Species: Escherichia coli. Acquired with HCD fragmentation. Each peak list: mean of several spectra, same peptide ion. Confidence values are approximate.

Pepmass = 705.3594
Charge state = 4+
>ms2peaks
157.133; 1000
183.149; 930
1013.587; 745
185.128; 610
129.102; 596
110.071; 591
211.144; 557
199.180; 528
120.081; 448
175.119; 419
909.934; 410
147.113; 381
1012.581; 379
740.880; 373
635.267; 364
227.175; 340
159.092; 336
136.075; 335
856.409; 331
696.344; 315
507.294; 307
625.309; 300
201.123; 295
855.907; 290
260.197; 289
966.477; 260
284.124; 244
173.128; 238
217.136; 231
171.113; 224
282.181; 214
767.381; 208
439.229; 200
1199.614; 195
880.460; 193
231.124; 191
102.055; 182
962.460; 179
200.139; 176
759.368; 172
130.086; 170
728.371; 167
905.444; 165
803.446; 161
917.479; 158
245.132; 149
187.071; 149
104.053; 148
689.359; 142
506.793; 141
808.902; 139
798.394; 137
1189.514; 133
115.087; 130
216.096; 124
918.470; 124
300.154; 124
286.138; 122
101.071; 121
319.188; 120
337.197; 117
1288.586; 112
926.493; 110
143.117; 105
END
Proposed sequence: AKHPLFVTN(deam)VDDTRLDDIAAWTYR
Assignment confidence: 99%
Modified residues: deamidation on N9
Intensity explained: 28%
Cleavages seen: 11 of 23
Protein match: NADH-quinone oxidoreductase subunit G (nuoG, P33602)
Residues: 425-448
Order not fixed by the main ion series: A1-K2, P4-N9, T13-D17, T22-Y23
Assignments:
ion	m/z
H immonium	110.071
F immonium	120.081
y1	175.119
y12^2+	740.880
W immonium	159.092
Y immonium	136.075
y14^2+ iso1	856.409
y5	696.344
y4	625.309
y14^2+	855.907
y6	767.381
y3	439.229
y7	880.460
b2	200.139
y15^2+	905.444
int. DIA	300.154
b3-H2O	319.188
b3	337.197